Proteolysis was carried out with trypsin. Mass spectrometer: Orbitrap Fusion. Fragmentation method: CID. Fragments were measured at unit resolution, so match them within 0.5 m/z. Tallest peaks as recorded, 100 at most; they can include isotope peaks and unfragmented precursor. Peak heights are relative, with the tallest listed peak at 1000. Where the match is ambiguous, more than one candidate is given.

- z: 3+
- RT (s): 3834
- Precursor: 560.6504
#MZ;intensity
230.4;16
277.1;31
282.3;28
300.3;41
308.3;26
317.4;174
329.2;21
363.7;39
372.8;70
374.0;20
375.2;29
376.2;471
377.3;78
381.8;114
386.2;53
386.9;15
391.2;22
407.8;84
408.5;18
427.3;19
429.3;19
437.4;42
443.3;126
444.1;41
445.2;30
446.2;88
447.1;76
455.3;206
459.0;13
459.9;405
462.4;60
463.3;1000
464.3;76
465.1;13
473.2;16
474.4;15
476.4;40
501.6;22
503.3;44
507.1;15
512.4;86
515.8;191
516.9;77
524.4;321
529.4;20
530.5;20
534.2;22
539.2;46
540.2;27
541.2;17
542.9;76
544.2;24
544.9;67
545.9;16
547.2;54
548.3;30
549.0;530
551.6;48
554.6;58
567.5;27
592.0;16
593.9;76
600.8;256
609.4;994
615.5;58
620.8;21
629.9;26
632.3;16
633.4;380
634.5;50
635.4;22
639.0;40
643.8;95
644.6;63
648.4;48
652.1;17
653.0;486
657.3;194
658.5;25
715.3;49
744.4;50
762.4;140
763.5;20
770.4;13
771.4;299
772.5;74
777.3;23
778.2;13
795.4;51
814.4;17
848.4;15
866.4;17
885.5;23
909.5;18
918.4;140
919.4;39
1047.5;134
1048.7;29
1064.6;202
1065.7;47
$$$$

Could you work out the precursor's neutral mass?
Computed: 1678.929 Da. Method: (m/z − 1.00728) × 3.

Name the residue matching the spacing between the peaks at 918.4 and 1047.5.
Subtraction gives 129.1, which matches the residue mass of glutamate (E) (129.0).

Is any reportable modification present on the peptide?
Yes, as follows: a TMT 6/10/11-plex tag on the N-terminus, acetylation on K8 and a TMT 6/10/11-plex tag on K10.

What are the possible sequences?
[TMT6plex]-DVNVNFEK[Acetyl]SK[TMT6plex]
Probability correct: 0.99
Other contenders: none close

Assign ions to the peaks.
317.4: y3++, 376.2: y1+, 381.8: y4++, 386.2: b5++, 455.3: y5++, 459.9: b6++, 463.3: y2+, 464.3: y2+ iso1, 512.4: y6++, 524.4: b7++, 600.8: b8-NH3++ or b8-H2O++, 609.4: b8++, 633.4: y3+, 634.5: y3+ iso1, 643.8: b9-H2O++, 653.0: b9++, 657.3: b4+, 658.5: b4+ iso1, 744.4: y4-H2O+, 762.4: y4+, 763.5: y4+ iso1, 771.4: b5+, 772.5: b5+ iso1, 909.5: y5+, 918.4: b6+, 919.4: b6+ iso1, 1047.5: b7+, 1048.7: b7+ iso1

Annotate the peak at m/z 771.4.
Ion: b5+. m/z: 771.4. Corresponds to the first 5 residues (DVNVN), charge 1+.